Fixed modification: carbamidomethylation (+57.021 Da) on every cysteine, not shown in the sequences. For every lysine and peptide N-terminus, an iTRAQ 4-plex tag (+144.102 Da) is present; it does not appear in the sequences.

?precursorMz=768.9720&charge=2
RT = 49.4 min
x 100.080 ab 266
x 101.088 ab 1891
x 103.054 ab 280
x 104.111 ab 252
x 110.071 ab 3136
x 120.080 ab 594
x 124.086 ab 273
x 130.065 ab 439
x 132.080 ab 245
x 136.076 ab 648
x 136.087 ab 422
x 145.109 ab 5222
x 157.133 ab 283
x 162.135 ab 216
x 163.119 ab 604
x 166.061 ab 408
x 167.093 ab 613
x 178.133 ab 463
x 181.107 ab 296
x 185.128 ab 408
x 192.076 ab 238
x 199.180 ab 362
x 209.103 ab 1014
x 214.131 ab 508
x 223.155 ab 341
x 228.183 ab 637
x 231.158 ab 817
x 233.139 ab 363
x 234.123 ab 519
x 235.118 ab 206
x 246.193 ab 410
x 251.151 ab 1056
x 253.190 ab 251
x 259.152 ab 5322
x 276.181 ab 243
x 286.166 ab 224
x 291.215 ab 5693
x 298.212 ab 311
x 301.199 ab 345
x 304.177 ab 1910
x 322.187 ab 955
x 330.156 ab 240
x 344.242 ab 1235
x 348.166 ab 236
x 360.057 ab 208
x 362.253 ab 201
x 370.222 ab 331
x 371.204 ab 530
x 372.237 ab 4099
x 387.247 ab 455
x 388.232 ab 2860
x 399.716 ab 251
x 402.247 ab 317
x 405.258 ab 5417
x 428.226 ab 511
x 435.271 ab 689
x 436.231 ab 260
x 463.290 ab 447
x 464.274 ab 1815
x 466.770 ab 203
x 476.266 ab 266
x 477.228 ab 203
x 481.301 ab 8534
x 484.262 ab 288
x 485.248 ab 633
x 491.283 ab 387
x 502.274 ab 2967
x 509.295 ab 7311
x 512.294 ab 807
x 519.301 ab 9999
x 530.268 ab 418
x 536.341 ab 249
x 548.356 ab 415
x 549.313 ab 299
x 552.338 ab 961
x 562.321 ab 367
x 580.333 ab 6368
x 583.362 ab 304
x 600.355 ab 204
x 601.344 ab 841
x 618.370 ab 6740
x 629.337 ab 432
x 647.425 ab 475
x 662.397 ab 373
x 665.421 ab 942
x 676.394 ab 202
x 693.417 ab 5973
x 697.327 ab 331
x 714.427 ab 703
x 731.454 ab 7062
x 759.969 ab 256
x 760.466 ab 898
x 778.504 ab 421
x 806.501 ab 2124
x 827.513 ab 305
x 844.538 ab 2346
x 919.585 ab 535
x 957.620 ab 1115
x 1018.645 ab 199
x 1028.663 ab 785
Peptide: NLHALILVNNK [99%]
Modifications: only the fixed ones
Molecular formula: C64[13C]6H121N19[15N]2O17
Theoretical neutral mass: 1535.9391 Da
Precursor mass error: -6.3 ppm
Bonds covered: 10 of 10
Protein: Decorin (DCN, P07585)
Taxon: Homo sapiens
Neutral mass: 1535.929 Da
What each peak is:
Imm-H 110.07
cleaved tag 145.11
int. AL-CO 157.13
int. HA-CO 181.11
int. AL 185.13
int. HA 209.10
int. LH-CO 223.16
a1 231.16
int. LH 251.15
b1 259.15
y1 291.22
int. ALI 298.21
int. LHA 322.19
a2 344.24
b2 372.24
y2-H2O 387.25
y2-NH3 388.23
y2 405.26
int. LHAL 435.27
a3 481.30
b3-H2O 491.28
y3-NH3 502.27
b3 509.30
y3 519.30
a4 552.34
b4-H2O 562.32
b4 580.33
y9++ 583.36
y4-H2O 600.36
y4-NH3 601.34
y4 618.37
a5 665.42
b5-NH3 676.39
b5 693.42
y5-NH3 714.43
y5 731.45
prec-H2O++ 759.97
prec-NH3++ 760.47
a6 778.50
b6 806.50
y6-NH3 827.51
y6 844.54
b7 919.59
y7 957.62
b8 1018.65
y8 1028.66

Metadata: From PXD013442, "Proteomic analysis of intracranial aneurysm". Material from Homo sapiens was analysed. Experimental condition: material: brain vessel tissue; groups in itraq mix: control and three intracranial aneurysm subgroups (pooled). The proteins were cleaved with trypsin. MS/MS on LTQ Orbitrap, fragmentation by HCD.